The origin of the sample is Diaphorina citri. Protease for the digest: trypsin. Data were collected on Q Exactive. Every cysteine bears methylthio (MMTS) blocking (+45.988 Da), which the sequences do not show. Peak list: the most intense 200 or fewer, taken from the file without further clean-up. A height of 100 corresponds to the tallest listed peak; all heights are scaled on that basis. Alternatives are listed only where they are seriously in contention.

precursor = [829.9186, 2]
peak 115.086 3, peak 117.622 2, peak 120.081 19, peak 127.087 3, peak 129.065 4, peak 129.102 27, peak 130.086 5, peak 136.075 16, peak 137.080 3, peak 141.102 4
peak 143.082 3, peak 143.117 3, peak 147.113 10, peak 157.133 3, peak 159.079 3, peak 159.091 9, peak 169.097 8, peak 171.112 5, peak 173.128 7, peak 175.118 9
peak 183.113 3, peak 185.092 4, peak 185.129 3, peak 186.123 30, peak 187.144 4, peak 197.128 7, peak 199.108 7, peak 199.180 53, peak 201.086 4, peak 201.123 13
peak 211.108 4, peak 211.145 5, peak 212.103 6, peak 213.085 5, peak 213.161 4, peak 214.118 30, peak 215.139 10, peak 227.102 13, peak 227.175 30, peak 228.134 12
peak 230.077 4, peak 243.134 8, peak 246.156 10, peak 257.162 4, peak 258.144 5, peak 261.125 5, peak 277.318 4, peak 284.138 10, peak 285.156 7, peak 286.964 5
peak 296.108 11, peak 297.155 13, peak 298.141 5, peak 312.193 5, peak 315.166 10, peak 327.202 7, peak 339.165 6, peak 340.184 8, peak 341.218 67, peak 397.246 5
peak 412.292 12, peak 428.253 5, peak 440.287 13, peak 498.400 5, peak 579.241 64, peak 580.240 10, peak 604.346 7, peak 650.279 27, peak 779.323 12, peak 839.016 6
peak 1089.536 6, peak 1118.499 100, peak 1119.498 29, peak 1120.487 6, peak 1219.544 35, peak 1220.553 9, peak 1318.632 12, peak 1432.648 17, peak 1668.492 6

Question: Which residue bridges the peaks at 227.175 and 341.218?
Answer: The match is asparagine (N): gap 114.043, residue mass 114.043.

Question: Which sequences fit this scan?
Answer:
1. LINVTPEIEAPWCK (confidence 0.99)

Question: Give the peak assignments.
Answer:
y1	147.113
y2	296.108
y4	579.241
y5	650.279
y6	779.323
y9	1118.499
y10	1219.544
y12	1432.648
b2	227.175
b3	341.218
b4	440.287
y1-H2O	129.102
y1-NH3	130.086
a2	199.180
a4	412.292
int. AP-CO	141.102
int. AP	169.097
int. TP-CO	171.112
int. VT-CO	173.128
int. VT-H2O	183.113
int. NV-CO	186.123
int. TP	199.108
int. EA	201.086
int. VT	201.123
int. NV	214.118
int. EI-CO	215.139
int. PE	227.102
int. IN	228.134
int. EI	243.134
int. PW	284.138
int. NVT-H2O	297.155
int. EAP	298.141
int. NVT	315.166
int. INV	327.202
int. PEI	340.184
int. INVT	428.253
imm. W	159.091
y4 M+1	580.240
y9 M+1	1119.498
y10 M+1	1220.553

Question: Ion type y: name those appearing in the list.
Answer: y1, y2, y4, y5, y6, y9, y10 and y12.